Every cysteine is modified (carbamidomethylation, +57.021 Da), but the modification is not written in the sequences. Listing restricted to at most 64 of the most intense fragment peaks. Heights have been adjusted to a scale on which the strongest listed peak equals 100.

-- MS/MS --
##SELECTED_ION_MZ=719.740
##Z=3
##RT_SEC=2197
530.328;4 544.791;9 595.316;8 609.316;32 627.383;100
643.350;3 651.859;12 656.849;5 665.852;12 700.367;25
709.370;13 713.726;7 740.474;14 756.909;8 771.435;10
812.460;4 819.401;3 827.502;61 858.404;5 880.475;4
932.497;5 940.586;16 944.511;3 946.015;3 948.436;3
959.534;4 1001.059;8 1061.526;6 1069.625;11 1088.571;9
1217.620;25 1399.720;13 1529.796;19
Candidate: GVIKREEFEEISIPILER [99%]
Elemental formula: C97H161N25O30
Calculated monoisotopic mass: 2156.1841 Da
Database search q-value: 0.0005
Stretches of unproven order: G1-V2, R5-E7, I15-R18
Peaks accounted for: {"y5": 627.383, "y7": 827.502, "b10²⁺": 609.316, "b10": 1217.620, "b12-H2O²⁺": 700.367, "y8": 940.586, "y6": 740.474, "b12²⁺": 709.370, "b12-H2O": 1399.720, "b11²⁺": 665.852, "y9": 1069.625, "b9": 1088.571, "b9²⁺": 544.791, "y16²⁺": 1001.059, "b13-H2O²⁺": 756.909, "precursor-H2O³⁺": 713.726, "b11-H2O²⁺": 656.849, "b8": 959.534, "b7": 812.460, "y4": 530.328, "y14²⁺": 880.475, "y15²⁺": 944.511}

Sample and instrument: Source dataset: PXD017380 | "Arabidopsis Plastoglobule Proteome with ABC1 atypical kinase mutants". The biological material was derived from Arabidopsis thaliana. Sample conditions: strain: Col-0; time: 2.5 weeks growth; medium: soil, 16 hour photoperiod. Protein digestion was performed with trypsin. Data acquired on Q Exactive.